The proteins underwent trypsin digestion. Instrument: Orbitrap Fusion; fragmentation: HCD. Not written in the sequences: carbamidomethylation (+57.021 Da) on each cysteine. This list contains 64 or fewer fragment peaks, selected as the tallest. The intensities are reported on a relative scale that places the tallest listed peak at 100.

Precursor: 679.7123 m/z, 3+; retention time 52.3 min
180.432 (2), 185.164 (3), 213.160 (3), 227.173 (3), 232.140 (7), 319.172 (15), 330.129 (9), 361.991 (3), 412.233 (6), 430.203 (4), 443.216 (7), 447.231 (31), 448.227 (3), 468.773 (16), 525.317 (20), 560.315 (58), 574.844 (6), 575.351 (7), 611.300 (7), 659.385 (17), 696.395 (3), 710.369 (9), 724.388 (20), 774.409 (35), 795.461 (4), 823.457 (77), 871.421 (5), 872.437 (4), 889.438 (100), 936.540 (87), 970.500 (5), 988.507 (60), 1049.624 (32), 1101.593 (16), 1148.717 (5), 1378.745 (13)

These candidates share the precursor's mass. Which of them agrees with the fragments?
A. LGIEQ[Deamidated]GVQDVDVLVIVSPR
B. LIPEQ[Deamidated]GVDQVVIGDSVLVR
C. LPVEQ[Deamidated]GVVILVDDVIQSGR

Select C (LPVEQ[Deamidated]GVVILVDDVIQSGR). Number of matched b and y ions: 0 for A, 1 for B and 14 for C.

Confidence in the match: fairly high, 90%
Ions assigned:
* 232.140 = y2+
* 319.172 = y3+
* 447.231 = y4+
* 560.315 = y5+
* 659.385 = y6+
* 774.409 = y7+
* 889.438 = y8+
* 988.507 = y9+
* 1101.593 = y10+
* 724.388 = b7+
* 823.457 = b8+
* 936.540 = b9+
* 1049.624 = b10+
* 1378.745 = b13+
* 430.203 = y4-NH3+
* 871.421 = y8-H2O+
* 970.500 = y9-H2O+
* 696.395 = a7+
* 795.461 = a8+
* 185.164 = int VI-CO
* 213.160 = int VI
* 227.173 = int IL
* 330.129 = int VDD
* 443.216 = int LVDD
* 611.300 = int PVEQ[Deamidated]GV